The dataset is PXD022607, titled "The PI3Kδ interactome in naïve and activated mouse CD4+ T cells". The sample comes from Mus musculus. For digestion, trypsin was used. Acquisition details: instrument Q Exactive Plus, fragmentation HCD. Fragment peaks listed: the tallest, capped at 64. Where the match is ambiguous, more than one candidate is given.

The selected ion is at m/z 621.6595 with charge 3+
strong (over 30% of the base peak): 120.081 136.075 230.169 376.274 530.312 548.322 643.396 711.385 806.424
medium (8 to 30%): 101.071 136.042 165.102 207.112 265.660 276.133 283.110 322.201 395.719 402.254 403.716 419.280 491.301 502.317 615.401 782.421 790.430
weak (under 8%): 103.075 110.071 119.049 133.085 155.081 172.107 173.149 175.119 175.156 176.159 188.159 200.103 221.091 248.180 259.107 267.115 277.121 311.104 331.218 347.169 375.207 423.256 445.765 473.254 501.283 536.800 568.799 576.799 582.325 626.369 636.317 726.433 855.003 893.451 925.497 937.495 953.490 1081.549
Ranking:
1) (tmt)-TAQIM(diox)FQAYGDK(tmt), 90%
Chemical formula: C77[13C]8H133N17[15N]2O25S; Theoretical neutral mass: 1861.9650 Da; Mass error: -4.5 ppm; Explained intensity: 80%; Bonds covered: 11 of 11; From protein: Acetyl-CoA carboxylase 1 (Acaca, Q5SWU9); Protein positions: 1552-1563; Protein's organism: Mus musculus
Annotated peaks: 101.071 is Imm-Q, 120.081 is Imm-F, 136.075 is Imm-Y, 172.107 is internal AQ-CO, 200.103 is internal AQ, 221.091 is internal YG, 230.169 is tag ion, 265.660 is y3-H2O²⁺, 276.133 is internal FQ, 277.121 is internal IM(diox), 283.110 is internal M(diox)F-CO, 311.104 is internal M(diox)F, 331.218 is b1, 347.169 is internal FQA, 376.274 is y1, 402.254 is b2, 491.301 is y2, 502.317 is a3, 530.312 is b3, 548.322 is y3, 615.401 is a4, 626.369 is b4-NH3, 643.396 is b4, 711.385 is y4, 782.421 is y5, 806.424 is b5, 893.451 is y6-NH3, 925.497 is a6, 953.490 is b6, 1081.549 is b7